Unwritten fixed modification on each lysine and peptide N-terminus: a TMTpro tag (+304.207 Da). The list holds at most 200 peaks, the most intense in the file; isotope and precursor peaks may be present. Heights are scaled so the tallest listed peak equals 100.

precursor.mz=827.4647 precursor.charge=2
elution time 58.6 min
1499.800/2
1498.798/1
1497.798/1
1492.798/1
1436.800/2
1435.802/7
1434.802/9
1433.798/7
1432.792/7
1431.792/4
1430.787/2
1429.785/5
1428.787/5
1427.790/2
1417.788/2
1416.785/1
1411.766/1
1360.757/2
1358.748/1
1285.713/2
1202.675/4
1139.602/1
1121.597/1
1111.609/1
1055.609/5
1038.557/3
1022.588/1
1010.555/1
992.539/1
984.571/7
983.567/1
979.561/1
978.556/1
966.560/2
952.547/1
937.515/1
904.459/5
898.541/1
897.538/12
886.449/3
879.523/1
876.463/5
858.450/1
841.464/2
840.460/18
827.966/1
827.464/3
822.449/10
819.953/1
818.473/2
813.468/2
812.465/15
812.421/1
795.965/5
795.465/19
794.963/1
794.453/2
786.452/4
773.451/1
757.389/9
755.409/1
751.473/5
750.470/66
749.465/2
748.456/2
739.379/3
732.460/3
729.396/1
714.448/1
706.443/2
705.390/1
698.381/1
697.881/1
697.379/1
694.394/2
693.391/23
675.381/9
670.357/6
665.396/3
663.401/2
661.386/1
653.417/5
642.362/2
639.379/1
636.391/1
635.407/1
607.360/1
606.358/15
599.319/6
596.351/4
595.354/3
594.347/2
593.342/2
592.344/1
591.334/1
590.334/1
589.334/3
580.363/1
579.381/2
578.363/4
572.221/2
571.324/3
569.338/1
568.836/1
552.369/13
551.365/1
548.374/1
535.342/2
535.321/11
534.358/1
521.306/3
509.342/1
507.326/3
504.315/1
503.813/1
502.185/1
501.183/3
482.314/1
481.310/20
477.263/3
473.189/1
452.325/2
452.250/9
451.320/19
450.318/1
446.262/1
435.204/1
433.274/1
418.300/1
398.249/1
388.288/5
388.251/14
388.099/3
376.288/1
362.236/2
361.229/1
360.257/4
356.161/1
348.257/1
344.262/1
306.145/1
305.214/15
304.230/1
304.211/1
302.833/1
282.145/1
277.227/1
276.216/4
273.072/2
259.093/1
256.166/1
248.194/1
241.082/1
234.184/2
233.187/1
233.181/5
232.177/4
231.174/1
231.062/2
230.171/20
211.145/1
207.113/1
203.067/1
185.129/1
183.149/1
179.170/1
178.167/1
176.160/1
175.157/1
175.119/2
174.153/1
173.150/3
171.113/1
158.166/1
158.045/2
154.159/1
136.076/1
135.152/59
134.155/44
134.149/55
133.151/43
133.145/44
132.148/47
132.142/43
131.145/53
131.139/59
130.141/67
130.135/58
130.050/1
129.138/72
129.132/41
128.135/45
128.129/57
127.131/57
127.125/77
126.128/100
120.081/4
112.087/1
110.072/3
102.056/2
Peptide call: M(+15.99)FASFPTTK
Confidence in the match: 0.99
Lower-ranked matches: -
Modifications: oxidation on M1; Molecular formula: C64[13C]14H122N12[15N]4O20S; Calculated monoisotopic mass: 1652.9093 Da; Precursor mass error: +3.3 ppm; Bonds covered: 8 of 8; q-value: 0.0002; Measured neutral mass: 1652.915 Da; Residues the ladder does not order: none
Fragment matches: 120.081 = immonium F, 126.128 = reporter, 127.125 = reporter, 127.131 = reporter, 128.129 = reporter, 128.135 = reporter, 129.132 = reporter, 129.138 = reporter, 130.135 = reporter, 130.141 = reporter, 131.139 = reporter, 131.145 = reporter, 132.142 = reporter, 132.148 = reporter, 133.145 = reporter, 133.151 = reporter, 134.149 = reporter, 134.155 = reporter, 135.152 = reporter, 305.214 = whole tag, 306.145 = FAS internal, 451.320 = y1, 452.250 = b1, 452.325 = y1 M+1, 534.358 = y2-H2O, 535.321 = b2-CH4SO, 535.342 = y2-NH3, 552.369 = y2, 571.324 = a2, 599.319 = b2, 606.358 = b3-CH4SO, 607.360 = b3-CH4SO M+1, 635.407 = y3-H2O, 636.391 = y3-NH3, 642.362 = a3, 653.417 = y3, 670.357 = b3, 693.391 = b4-CH4SO, 694.394 = b4-CH4SO M+1, 729.396 = a4, 732.460 = y4-H2O, 739.379 = b4-H2O, 750.470 = y4, 751.473 = y4 M+1, 757.389 = b4, 795.465 = parent-CH4SO++, 795.965 = parent-CH4SO++ M+1, 827.464 = parent++, 827.966 = parent++ M+1, 840.460 = b5-CH4SO, 841.464 = b5-CH4SO M+1, 876.463 = a5, 879.523 = y5-H2O, 886.449 = b5-H2O, 897.538 = y5, 898.541 = y5 M+1, 904.459 = b5, 937.515 = b6-CH4SO, 966.560 = y6-H2O, 984.571 = y6, 1038.557 = b7-CH4SO, 1055.609 = y7, 1139.602 = b8-CH4SO, 1202.675 = y8

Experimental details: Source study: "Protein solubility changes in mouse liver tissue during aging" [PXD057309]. The sample was obtained from Mus musculus. Conditions of this sample: run type: fraction series; material: liver; fraction: 15. Digestion was done with trypsin. Acquisition details: instrument Orbitrap Exploris 480, fragmentation HCD.